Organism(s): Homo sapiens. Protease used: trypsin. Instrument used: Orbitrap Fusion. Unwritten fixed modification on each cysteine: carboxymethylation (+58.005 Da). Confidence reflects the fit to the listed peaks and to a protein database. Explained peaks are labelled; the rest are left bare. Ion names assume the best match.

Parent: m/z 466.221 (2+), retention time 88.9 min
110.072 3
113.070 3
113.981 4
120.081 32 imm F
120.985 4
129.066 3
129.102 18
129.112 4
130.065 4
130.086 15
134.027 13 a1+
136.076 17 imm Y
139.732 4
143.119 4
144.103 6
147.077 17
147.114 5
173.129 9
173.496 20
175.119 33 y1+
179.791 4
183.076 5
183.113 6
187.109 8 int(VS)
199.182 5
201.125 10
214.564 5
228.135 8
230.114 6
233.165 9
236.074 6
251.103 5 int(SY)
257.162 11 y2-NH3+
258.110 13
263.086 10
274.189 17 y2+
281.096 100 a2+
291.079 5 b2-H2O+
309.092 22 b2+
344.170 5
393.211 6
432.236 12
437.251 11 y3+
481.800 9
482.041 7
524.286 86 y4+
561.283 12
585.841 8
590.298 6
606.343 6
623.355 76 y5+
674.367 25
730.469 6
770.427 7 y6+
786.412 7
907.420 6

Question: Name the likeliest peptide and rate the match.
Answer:
1. CFVSYVR - 0.99